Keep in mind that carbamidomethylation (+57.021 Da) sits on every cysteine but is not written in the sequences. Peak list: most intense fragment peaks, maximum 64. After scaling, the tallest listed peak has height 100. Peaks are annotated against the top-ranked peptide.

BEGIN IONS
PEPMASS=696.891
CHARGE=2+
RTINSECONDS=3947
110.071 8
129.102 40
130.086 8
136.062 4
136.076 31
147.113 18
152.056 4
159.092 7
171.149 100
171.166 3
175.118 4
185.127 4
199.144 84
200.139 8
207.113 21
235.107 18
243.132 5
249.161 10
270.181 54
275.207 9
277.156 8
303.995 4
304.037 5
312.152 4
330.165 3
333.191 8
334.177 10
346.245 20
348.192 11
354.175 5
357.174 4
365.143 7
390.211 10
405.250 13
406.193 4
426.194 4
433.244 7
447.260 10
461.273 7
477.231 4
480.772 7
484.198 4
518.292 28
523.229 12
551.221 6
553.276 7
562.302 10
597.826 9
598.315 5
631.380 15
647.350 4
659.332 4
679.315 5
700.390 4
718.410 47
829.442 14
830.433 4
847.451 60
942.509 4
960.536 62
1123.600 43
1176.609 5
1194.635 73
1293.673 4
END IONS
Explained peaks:
129.102 y1-H2O
130.086 y1-NH3
136.076 immonium Y
147.113 y1
171.149 a2
199.144 b2
200.139 internal AK
207.113 internal AY-CO
235.107 internal AY
243.132 internal LE
249.161 internal YL-CO
270.181 b3
275.207 y2
277.156 internal YL
330.165 internal LES
334.177 internal VAY
346.245 y3
348.192 internal AYL
357.174 internal IGDA
405.250 a4
433.244 b4
447.260 internal VAYL
461.273 y4
477.231 internal AYLE
480.772 y9^2
518.292 y5
562.302 y10^2
597.826 y11^2
631.380 y6
647.350 y12^2
718.410 y7
829.442 y8-H2O
830.433 y8-NH3
847.451 y8
960.536 y9
1123.600 y10
1194.635 y11
Sequences that fit:
1. VVAYLESIGDAKK - 99%
Mods: none | Chemical formula: C63H105N15O20 | Calculated monoisotopic mass: 1391.7660 Da | Share of listed intensity explained: 86% | Bonds covered: 12 of 12 | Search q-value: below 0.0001

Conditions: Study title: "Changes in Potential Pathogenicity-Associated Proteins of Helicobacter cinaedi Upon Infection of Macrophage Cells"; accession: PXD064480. The sample analysed here came from Helicobacter cinaedi CCUG 18818 = ATCC BAA-847. Sample details: strain: ATCC BAA-847. Cleavage enzyme: trypsin. MS used: Q Exactive HF.